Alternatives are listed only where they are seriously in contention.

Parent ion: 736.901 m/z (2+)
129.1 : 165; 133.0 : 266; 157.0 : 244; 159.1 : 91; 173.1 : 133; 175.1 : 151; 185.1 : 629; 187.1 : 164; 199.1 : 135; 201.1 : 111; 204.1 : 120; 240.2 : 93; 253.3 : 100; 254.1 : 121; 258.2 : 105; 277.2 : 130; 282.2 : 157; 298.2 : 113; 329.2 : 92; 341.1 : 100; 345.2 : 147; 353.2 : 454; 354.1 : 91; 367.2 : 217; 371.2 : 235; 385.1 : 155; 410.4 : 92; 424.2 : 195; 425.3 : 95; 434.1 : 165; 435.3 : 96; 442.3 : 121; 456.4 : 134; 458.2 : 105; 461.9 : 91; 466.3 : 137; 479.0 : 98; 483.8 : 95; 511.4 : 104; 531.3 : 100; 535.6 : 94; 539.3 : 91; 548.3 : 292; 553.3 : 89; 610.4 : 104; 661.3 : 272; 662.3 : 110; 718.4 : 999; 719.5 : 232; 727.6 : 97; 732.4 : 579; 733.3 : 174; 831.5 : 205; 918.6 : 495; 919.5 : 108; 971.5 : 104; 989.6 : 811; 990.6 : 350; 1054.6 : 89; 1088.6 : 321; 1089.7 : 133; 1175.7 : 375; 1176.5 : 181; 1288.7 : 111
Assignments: 129.1 y1-H2O, 185.1 b2, 204.1 y2, 298.2 b3, 434.1 y4, 456.4 a5, 466.3 b5-H2O, 531.3 y5-NH3, 548.3 y5, 661.3 y6, 662.3 y6 M+1, 732.4 y7, 733.3 y7 M+1, 831.5 y8, 918.6 y9, 919.5 y9 M+1, 971.5 y10-H2O, 989.6 y10, 990.6 y10 M+1, 1088.6 y11, 1089.7 y11 M+1, 1175.7 y12, 1176.5 y12 M+1, 1288.7 y13
Call: IALSVASVALNDDGK (99%)
Mods: none
Formula: C63H109N17O23
Bonds covered: 11 of 14
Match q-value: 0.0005
Species: Ruminiclostridium cellulolyticum
Neutral mass: 1471.787 Da
Cleavage: one end was not made by the enzyme
Stretches of unproven order: I1-A2, G14-K15

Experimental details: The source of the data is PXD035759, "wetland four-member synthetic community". Proteolysis: trypsin. Instrument = LTQ Orbitrap Elite; fragmentation = HCD. Expect fragment mass errors of up to 0.5 m/z.